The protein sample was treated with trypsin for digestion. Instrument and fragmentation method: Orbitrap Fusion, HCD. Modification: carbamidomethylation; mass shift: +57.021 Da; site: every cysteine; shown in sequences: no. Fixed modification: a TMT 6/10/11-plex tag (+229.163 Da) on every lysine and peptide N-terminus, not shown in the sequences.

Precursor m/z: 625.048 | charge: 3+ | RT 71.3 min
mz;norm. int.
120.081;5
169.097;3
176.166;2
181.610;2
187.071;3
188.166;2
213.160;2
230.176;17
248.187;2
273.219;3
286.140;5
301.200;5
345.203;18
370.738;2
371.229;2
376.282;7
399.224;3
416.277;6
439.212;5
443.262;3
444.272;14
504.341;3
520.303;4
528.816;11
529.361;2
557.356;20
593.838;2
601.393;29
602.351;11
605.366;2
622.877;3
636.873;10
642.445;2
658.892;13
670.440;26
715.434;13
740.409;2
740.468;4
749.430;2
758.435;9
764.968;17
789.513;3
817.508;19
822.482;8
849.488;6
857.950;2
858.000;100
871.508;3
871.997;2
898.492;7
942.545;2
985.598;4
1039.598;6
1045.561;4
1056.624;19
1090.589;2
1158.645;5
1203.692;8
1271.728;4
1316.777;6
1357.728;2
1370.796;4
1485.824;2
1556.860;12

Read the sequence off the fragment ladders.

The precursor is at m/z 625.048, its charge is 3+, and its neutral mass is 1872.122 Da.

Reading the y ions from the C-terminus, with water plus a proton (19.018) as the start:
y1 376.282: +357.264 = K(+229.16)
y2 504.341: +128.059 = Q
y3 601.393: +97.052 = P
y ion 1056.624: +455.231 = residues not identified by this step
y ion 1203.692: +147.068 = F
y ion 1316.777: +113.085 = L/I
MH+ minus the last y ion: 556.35 = residues not identified by this step

The b ladder begins at 1.007 (a proton) and is read from the N-terminus:
b1 345.203: +344.196 = D with the terminal +229.16
b2 444.272: +99.069 = V
b3 557.356: +113.084 = L/I
b4 670.440: +113.084 = L/I
b5 817.508: +147.068 = F
b7 985.598: +168.090 = a gap consistent with A + P

Joining the ladders at b 985.598 and y 601.393: 287.15 = a gap consistent with M + R, or T + W

Sequence with mass gaps: DVLLF[gap 168.090][gap 287.15]PQK. Mass does not tell L from I, so L stands for either.

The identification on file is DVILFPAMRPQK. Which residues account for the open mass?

168.090 = PA (calculated 168.090)
287.15 = MR (calculated 287.142)
Its calculated mass is 1872.106 Da, and the precursor gives 1872.122.

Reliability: 0.99
Labelled peaks: 120.081 = imm F | 169.097 = int PA | 213.160 = int VI | 301.200 = y3++ | 345.203 = b1 | 370.738 = y4-NH3++ | 376.282 = y1 | 416.277 = a2 | 444.272 = b2 | 504.341 = y2 | 520.303 = y7-NH3++ | 528.816 = y7++ | 529.361 = a3 | 557.356 = b3 | 593.838 = y8-NH3++ | 601.393 = y3 | 602.351 = y8++ | 636.873 = b9++ | 642.445 = a4 | 658.892 = y9++ | 670.440 = b4 | 715.434 = y10++ | 740.468 = y4-NH3 | 749.430 = b11++ | 764.968 = y11++ | 789.513 = a5 | 817.508 = b5 | 871.508 = y5-NH3 | 942.545 = y6-NH3 | 985.598 = b7 | 1039.598 = y7-NH3 | 1056.624 = y7 | 1203.692 = y8 | 1316.777 = y9